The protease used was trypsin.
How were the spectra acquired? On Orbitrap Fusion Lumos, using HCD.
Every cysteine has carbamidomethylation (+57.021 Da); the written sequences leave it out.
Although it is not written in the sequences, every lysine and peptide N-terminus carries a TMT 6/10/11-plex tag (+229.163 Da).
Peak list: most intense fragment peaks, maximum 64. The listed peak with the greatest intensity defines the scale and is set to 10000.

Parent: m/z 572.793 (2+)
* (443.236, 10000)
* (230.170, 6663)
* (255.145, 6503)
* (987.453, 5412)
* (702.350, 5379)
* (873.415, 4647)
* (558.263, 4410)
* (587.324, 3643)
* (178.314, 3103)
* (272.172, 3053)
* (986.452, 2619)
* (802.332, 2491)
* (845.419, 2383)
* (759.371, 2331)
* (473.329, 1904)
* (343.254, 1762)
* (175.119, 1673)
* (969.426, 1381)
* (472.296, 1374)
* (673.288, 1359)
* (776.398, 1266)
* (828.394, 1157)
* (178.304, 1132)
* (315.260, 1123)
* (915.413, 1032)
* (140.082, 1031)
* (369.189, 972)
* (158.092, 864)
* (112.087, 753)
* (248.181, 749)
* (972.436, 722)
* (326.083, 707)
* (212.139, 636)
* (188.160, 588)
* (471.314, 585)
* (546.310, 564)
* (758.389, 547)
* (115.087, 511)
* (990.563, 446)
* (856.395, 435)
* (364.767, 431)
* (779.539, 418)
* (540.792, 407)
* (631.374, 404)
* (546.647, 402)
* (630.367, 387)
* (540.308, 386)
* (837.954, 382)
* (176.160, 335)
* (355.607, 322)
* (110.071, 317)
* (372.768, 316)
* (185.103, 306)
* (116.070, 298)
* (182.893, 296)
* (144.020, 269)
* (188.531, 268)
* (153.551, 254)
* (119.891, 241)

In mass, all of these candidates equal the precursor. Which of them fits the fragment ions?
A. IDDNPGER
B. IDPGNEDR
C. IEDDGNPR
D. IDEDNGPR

Best fit: C
Count the b and y ions that match: 3 for A, 3 for B, 12 for C and 9 for D.

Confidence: 99%
What each peak is: 175.12 = y1, 272.17 = y2, 443.24 = y4, 558.26 = y5, 673.29 = y6, 802.33 = y7, 343.25 = b1, 472.30 = b2, 587.32 = b3, 702.35 = b4, 759.37 = b5, 873.42 = b6, 158.09 = y1-NH3, 255.15 = y2-NH3, 369.19 = y3-NH3, 856.40 = b6-NH3, 315.26 = a1, 845.42 = a6, 112.09 = immonium R-NH3, 230.17 = cleaved tag